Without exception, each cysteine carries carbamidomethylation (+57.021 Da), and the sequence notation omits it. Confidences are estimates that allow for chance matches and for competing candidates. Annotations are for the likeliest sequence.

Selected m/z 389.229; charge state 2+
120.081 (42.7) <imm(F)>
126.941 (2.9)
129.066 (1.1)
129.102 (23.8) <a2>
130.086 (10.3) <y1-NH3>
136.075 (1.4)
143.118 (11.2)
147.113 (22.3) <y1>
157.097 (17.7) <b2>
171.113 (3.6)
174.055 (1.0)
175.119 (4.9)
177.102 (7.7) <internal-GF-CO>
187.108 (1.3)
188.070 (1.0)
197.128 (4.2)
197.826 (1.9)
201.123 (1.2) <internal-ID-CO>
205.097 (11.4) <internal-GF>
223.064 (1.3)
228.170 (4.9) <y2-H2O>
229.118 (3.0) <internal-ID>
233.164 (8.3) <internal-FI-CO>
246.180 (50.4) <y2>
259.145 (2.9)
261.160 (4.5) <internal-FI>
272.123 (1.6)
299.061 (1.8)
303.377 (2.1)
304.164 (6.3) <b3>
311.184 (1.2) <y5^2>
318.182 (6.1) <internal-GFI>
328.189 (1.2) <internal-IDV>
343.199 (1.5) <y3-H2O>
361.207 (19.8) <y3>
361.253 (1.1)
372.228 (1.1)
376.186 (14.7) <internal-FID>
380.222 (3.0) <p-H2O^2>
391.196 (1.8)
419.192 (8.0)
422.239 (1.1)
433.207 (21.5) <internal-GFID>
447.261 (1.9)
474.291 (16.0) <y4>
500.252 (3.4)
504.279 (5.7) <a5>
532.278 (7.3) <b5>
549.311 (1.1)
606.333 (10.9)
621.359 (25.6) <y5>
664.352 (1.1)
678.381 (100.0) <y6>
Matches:
* VGFIDVK [firm, 99%]
Modified residues: none
Theoretical neutral mass: 776.4432 Da
Explained intensity: 85%
Bond coverage: 6 of 6
Residues whose order the peaks leave open: none

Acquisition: Cleaved with trypsin. The fragmentation method was HCD.